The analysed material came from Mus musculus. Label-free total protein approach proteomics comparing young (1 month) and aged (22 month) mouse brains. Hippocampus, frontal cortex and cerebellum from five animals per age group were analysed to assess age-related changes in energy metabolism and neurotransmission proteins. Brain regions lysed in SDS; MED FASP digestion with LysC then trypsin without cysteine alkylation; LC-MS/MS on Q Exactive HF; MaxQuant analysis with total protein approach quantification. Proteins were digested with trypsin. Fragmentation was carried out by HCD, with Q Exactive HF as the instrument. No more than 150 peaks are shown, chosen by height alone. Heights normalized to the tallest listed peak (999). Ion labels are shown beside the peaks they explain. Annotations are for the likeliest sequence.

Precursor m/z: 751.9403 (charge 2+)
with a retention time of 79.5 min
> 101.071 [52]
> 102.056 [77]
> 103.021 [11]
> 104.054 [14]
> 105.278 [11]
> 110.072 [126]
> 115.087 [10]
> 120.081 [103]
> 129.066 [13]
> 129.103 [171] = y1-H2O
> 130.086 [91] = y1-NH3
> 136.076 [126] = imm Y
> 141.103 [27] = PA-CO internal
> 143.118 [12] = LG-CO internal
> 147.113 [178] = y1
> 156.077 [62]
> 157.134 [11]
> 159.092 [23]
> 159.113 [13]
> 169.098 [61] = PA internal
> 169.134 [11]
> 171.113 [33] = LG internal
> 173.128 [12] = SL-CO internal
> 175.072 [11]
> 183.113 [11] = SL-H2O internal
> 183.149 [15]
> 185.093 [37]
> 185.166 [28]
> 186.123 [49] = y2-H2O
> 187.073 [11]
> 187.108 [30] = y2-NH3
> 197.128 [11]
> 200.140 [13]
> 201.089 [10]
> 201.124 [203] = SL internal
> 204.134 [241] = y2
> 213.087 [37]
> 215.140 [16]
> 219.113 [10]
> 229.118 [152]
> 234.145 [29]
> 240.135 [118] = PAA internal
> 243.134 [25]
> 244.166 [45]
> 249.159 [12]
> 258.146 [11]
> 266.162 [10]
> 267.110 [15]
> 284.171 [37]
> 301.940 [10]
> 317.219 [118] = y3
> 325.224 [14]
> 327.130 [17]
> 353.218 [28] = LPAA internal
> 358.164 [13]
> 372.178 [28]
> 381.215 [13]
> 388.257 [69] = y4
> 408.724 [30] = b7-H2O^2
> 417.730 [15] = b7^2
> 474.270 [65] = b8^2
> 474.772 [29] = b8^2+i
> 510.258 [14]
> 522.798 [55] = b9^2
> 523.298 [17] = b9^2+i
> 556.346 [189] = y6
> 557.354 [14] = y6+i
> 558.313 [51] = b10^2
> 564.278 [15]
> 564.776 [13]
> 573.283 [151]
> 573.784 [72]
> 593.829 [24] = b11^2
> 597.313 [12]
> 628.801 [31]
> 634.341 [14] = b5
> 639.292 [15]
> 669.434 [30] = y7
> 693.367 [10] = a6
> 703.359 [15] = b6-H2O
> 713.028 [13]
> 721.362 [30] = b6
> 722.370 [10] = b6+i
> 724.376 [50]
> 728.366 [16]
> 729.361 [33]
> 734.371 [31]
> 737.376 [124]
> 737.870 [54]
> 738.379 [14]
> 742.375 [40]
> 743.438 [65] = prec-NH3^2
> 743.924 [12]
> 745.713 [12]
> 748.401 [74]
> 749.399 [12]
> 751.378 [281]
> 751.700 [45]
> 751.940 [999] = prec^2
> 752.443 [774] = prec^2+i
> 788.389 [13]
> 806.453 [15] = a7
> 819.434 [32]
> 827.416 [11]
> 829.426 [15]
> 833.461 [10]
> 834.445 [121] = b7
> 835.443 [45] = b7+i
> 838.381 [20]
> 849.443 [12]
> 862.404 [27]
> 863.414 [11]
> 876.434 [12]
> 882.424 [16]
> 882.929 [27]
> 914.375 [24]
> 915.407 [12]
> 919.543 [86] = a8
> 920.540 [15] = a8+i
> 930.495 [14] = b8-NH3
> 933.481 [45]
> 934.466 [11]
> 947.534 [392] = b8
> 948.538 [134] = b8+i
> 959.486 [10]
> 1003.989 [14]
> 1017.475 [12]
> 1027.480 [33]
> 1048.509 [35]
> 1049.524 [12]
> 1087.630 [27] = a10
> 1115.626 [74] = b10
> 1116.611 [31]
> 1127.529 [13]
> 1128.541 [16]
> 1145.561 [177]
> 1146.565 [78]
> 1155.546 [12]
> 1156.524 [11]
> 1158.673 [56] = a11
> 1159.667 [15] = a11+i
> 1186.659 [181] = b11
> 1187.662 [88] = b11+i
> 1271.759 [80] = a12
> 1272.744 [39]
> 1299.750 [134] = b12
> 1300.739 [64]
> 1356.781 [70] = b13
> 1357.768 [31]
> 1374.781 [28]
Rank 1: RYNSLSILPAALGK (0.99)
Theoretical neutral mass: 1501.8617 Da
Bond coverage: 9 of 13
From protein: Prostamide/prostaglandin F synthase (Prxl2b, Q9DB60)
Residues: 107-120
Species: Mus musculus
Neutral mass: 1501.866 Da
Order taken from the database: R1-L5